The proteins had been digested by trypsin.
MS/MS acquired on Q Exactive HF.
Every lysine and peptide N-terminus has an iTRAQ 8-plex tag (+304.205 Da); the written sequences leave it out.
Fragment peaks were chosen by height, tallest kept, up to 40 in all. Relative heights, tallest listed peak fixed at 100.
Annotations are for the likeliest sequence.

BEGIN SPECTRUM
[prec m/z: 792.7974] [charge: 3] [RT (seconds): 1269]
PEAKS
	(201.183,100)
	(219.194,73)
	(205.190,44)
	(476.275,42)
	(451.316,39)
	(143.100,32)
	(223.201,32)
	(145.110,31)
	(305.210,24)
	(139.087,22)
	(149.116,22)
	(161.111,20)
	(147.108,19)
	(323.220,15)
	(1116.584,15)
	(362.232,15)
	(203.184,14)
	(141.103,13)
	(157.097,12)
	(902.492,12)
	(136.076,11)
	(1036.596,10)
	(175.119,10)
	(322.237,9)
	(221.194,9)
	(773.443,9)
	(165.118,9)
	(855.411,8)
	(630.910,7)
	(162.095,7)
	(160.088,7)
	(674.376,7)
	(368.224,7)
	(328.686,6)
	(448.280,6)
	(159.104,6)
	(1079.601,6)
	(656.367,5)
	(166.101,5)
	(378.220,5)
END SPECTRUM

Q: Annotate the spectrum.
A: y1 +K 451.316; y5++ 630.910; b1 +G 362.232; b2 +N 476.275; b4 +PT 674.376; b5 +V 773.443; b6 +E 902.492; b8 +VD 1116.584; b4-H2O 656.367; a2 448.280; Imm-Y 136.076; intact tag 305.210

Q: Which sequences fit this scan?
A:
1) GNPTVEVDLYTKK [0.99]

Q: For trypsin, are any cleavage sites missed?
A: 1 missed: after K12.

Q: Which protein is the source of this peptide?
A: phosphopyruvate hydratase (A0A3Q1GHD0), residues 16 to 28; number of other genes with the same peptide: 3.